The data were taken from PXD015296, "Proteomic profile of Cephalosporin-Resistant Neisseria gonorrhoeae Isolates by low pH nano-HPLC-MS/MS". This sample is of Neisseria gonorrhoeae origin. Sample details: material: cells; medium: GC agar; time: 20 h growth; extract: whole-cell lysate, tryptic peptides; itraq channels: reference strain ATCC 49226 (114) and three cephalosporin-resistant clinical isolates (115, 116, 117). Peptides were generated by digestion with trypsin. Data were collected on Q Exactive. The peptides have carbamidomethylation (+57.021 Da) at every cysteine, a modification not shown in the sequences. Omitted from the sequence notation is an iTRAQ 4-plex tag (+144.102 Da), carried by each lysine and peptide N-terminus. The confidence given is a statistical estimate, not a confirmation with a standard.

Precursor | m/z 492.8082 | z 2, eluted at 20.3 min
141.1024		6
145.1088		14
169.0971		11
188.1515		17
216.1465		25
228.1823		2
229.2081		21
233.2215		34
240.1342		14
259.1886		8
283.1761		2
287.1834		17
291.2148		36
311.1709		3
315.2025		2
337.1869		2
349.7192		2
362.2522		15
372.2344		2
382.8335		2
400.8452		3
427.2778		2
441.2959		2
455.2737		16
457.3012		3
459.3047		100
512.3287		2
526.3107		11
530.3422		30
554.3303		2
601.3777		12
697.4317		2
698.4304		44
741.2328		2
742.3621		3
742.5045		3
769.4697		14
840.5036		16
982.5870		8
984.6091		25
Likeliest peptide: AAPAAPAK (0.99)
PTMs: only the fixed ones
Formula: C39[13C]6H77N11[15N]2O11
Explained intensity: 80%
Cleavages seen: 7 of 7
From protein: Type IV pilus biogenesis and competence protein PilQ (pilQ, P35819)
Residues: 141-148
Observed mass: 983.602 Da
Stretches of unproven order: none
Marked peaks: internal AP-CO 141.1024, cleaved tag 145.1088, internal AP 169.0971, a1 188.1515, b1 216.1465, internal APA 240.1342, a2 259.1886, b2 287.1834, y1 291.2148, internal APAA 311.1709, internal PAAP 337.1869, y6 2+ 349.7192, y2 362.2522, a4 427.2778, y3-H2O 441.2959, b4 455.2737, y3 459.3047, y4-H2O 512.3287, b5 526.3107, y4 530.3422, y5 601.3777, y6 698.4304, y7 769.4697, precursor 984.6091